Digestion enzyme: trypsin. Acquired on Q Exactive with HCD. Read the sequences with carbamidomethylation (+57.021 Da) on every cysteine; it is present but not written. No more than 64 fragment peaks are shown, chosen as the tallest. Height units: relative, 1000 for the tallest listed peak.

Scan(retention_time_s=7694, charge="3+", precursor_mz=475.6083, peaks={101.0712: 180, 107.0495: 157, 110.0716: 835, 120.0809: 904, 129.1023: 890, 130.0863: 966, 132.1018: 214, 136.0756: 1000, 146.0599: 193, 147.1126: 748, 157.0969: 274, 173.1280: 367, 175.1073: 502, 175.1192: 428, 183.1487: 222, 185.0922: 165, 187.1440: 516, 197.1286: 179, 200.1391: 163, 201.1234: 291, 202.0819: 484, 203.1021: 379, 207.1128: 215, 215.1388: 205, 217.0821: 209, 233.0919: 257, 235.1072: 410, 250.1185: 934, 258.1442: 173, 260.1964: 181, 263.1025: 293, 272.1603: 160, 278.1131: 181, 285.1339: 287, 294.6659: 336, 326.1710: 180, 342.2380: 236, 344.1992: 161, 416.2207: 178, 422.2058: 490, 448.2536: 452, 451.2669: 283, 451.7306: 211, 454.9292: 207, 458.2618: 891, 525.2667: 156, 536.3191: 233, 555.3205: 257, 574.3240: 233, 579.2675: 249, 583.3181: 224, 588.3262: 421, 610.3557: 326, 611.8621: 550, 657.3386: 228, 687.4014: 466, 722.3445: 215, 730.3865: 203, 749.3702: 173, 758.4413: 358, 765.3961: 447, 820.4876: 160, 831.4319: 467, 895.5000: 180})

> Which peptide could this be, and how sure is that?
TTLTLHAIAEVQK - 99%

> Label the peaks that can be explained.
immonium Q 101.0712; immonium H 110.0716; y1-18 129.1023; y1-17 130.0863; y1 147.1126; a2 175.1073; b2-18 185.0922; b2 203.1021; y2-17 258.1442; y8^2 448.2536; y10^2 555.3205; y5 574.3240; y11^2 611.8621; y6 687.4014; y7 758.4413; y8 895.5000